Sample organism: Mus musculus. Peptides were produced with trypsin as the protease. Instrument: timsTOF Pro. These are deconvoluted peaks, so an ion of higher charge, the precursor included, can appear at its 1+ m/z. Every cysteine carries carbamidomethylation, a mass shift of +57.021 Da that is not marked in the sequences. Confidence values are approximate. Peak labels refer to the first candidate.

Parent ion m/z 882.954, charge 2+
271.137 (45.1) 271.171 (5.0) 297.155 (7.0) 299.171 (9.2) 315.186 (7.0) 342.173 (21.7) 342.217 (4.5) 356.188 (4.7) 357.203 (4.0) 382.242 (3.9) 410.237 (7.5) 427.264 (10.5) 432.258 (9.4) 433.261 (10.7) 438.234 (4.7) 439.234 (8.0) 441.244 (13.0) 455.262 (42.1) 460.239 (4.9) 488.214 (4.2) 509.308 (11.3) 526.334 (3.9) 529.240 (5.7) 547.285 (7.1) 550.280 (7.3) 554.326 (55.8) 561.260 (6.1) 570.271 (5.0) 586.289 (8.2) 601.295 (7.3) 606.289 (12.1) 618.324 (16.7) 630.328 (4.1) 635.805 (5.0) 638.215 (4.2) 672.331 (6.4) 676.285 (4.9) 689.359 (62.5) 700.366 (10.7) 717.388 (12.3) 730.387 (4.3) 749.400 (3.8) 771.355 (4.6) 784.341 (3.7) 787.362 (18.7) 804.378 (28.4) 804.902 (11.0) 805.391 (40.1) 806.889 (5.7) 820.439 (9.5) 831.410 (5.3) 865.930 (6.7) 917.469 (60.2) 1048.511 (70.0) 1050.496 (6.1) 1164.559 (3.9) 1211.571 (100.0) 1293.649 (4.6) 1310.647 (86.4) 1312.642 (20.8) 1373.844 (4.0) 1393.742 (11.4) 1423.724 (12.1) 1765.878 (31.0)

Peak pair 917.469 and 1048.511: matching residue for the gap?
The match is methionine (M): gap 131.042, residue mass 131.040.

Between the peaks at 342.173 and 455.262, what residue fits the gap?
The gap comes to 113.089. The residue that fits is leucine or isoleucine (L/I), residue mass 113.084.

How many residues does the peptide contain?
Residues: 16.

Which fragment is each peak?
271.137 b3+
299.171 int(NAI)
342.173 b4+
427.264 a5+
432.258 y3+
438.234 b5-NH3+
455.262 b5+
526.334 a6+
547.285 y4+
554.326 b6+
601.295 y5-NH3+
606.289 y10++
618.324 y5+
672.331 y6-NH3+
689.359 y6+
700.366 b7-NH3+
717.388 b7+
787.362 y7-NH3+
804.378 y7+
804.902 y14++
831.410 b8-NH3+
917.469 y8+
1048.511 y9+
1211.571 y10+
1310.647 y11+
1423.724 y12+

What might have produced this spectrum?
GVNAIVYMIDAADREK - confident

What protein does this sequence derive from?
ADP-ribosylation factor-like protein 8B (Arl8b, Q9CQW2), residues 88 to 103.

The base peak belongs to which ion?
That's y10+ at m/z 1211.571, in other words the last 10 residues (YMIDAADREK), charge 1+.

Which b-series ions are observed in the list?
b3, b4, b5, b6 and b7.

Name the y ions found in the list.
y3, y4, y5, y6, y7, y8, y9, y10, y11, y12 and y14.